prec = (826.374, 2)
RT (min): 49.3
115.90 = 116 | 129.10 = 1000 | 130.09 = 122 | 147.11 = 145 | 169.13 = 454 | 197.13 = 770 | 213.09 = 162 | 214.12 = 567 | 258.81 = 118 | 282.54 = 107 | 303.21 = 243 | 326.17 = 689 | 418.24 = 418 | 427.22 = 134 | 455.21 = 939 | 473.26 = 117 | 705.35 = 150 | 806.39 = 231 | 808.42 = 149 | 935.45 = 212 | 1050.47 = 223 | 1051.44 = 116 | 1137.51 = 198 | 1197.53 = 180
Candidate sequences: {"[Delta:H(2)C(2)]-LGEEFDETTADDRK": 0.90}
Modifications: an acetaldehyde adduct on the N-terminus | Theoretical neutral mass: 1650.7373 Da | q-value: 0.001 | Source protein: Fatty acid binding protein 4 (LOC100223994, H0ZN48) | Organism: Taeniopygia guttata | Order not shown by the fragments: L1-G2, T9-D11
Labelled peaks:
  147.11 y1
  303.21 y2
  418.24 y3
  705.35 y6
  806.39 y7
  935.45 y8
  1050.47 y9
  1197.53 y10
  197.13 b2
  326.17 b3
  455.21 b4
  129.10 y1-H2O
  130.09 y1-NH3
  169.13 a2
  427.22 a4

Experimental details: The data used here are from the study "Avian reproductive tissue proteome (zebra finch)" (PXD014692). The sample derives from Taeniopygia guttata. Conditions of this sample: run type: fraction series; extract: RIPA buffer protein extract, SDS-PAGE in-gel tryptic digest. Proteins were cut into peptides with trypsin. Spectra were acquired by HCD fragmentation; the instrument was Q Exactive.